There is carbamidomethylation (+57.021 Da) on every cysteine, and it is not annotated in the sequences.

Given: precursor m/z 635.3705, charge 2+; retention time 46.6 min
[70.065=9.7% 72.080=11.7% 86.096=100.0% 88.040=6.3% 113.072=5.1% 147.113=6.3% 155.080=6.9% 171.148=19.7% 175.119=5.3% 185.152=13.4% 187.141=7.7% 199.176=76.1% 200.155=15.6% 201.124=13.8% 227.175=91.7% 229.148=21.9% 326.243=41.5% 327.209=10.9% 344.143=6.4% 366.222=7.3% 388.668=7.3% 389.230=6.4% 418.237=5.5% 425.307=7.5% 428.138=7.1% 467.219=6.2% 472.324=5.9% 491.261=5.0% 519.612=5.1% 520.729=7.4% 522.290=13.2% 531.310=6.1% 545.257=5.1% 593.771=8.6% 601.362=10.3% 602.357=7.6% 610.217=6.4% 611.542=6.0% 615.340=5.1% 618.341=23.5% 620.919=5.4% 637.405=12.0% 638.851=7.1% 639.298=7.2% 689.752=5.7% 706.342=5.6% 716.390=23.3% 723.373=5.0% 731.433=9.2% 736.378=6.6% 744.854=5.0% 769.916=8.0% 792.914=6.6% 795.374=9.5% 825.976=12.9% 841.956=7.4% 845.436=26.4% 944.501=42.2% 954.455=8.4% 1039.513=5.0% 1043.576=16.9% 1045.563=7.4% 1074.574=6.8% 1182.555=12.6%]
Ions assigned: {"86.096": "immonium L/I", "227.175": "b2", "944.501": "y8", "326.243": "b3", "845.436": "y7", "716.390": "y6", "1043.576": "y9", "522.290": "y9^2+", "72.080": "immonium V", "601.362": "y5", "425.307": "b4", "344.143": "internal VED", "88.040": "immonium D", "472.324": "y4", "175.119": "y1"}
Peptide call: LLVVEDEALLR
Estimated confidence: confident, 99%
PTMs: none
Elemental formula: C57H100N14O18
Theoretical neutral mass: 1268.7340 Da
Cleavages seen: 7 of 10
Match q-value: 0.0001
Precursor neutral mass: 1268.726 Da
Order not shown by the fragments: A8-L10

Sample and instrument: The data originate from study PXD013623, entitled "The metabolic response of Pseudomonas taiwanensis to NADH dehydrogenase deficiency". Taxonomy: Pseudomonas taiwanensis. Experimental condition: strain: VLB120; material: cells. Digestion enzyme: trypsin. MS/MS acquired on 6550 iFunnel Q-TOF LC/MS.